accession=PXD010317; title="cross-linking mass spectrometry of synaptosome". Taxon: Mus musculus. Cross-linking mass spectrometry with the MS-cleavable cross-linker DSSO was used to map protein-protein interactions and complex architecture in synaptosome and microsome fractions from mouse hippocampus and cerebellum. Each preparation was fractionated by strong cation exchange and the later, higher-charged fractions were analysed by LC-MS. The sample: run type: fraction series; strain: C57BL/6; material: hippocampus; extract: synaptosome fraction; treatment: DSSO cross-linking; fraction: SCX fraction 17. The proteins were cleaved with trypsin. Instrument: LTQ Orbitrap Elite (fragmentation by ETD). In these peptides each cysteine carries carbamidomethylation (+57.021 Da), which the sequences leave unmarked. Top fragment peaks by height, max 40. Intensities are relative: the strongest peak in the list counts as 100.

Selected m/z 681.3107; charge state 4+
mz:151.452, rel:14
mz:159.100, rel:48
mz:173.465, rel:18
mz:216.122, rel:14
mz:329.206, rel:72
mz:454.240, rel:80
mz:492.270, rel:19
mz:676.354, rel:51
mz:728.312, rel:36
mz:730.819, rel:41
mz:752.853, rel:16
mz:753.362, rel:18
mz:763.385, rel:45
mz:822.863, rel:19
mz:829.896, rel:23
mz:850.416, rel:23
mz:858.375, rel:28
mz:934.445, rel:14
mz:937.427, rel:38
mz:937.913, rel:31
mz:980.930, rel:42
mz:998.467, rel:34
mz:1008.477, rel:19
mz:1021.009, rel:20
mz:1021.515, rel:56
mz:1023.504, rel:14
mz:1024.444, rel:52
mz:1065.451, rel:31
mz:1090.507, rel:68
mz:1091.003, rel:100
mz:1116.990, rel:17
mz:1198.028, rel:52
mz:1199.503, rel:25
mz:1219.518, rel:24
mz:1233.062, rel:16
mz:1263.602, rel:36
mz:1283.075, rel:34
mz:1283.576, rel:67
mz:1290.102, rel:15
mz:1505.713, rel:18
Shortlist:
* ELGHCGGEAHGPGPSSPAASSSSPYLGR 99%
Calculated mass: 2721.2201 Da; Mass error: -2.4 ppm; Matched intensity: 66%; Backbone bonds with an ion: 14 of 27; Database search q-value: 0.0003; Protein: Serine/threonine-protein kinase LMTK2 (Lmtk2, Q3TYD6); Residues: 1344-1371; Precursor neutral mass: 2721.214 Da; Order taken from the database: E1-H4, C5-G7, E8-H10, G11-P12, G13-S15, S16-P17, A19-S20, S23-P24
Identified fragments:
159.100  z1
216.122  z2
329.206  z3
454.240  c4
492.270  z4
676.354  z6
728.312  c7
730.819  c15(2+)
752.853  z16(2+)
763.385  z7
822.863  c17(2+)
829.896  z18(2+)
850.416  z8
858.375  c18(2+)
980.930  c21(2+)
998.467  z21(2+)
1008.477  z10
1024.444  c22(2+)
1065.451  c10
1198.028  c25(2+)
1219.518  c12
1263.602  z13
1283.075  c27(2+)
1283.576  c27(2+) 13C
1505.713  z16+H